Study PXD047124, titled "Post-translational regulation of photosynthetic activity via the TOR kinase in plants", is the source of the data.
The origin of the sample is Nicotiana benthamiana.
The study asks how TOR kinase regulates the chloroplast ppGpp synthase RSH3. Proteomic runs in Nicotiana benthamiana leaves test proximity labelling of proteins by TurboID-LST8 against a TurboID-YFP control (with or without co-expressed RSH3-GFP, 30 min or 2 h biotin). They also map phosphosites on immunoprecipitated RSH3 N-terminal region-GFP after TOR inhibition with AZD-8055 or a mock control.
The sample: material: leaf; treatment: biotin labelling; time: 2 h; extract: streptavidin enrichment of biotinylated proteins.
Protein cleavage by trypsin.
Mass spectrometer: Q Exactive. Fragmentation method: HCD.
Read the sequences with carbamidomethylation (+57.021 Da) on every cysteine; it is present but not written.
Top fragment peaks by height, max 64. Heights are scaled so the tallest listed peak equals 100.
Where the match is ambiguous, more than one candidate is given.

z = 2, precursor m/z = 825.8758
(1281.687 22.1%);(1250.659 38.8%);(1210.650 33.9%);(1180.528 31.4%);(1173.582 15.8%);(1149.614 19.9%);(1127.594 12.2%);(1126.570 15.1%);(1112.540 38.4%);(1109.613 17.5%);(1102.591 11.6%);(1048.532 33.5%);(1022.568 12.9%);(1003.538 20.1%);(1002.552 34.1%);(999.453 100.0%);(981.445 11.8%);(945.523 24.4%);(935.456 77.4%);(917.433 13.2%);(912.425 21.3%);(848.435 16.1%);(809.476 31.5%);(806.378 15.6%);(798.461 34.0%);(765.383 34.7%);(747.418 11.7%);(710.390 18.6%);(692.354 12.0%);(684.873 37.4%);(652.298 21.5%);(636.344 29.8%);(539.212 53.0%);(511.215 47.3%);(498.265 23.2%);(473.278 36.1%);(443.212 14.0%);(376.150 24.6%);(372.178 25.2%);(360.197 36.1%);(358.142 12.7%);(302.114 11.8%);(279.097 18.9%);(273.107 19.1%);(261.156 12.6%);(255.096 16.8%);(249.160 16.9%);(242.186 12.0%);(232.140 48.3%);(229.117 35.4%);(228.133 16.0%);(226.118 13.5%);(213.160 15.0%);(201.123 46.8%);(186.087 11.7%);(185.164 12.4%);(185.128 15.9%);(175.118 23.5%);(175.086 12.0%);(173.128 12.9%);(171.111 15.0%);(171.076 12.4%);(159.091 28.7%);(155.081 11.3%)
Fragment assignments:
  175.118 y1
  232.140 y2
  358.142 b3-H2O
  360.197 y3
  376.150 b3
  473.278 y4
  511.215 a4
  539.212 b4
  636.344 y5
  652.298 b5
  765.383 y6
  912.425 y7
  935.456 y8-CH4SO
  981.445 y8-H2O
  999.453 y8
  1048.532 y9-CH4SO
  1112.540 y9
Candidate peptides:
1. (pyro)-QTYYLSM(ox)EYLQGR (almost certain)
Error: -1.5 ppm
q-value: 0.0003
Observed mass: 1649.737 Da
Stretches of unproven order: Q1-Y3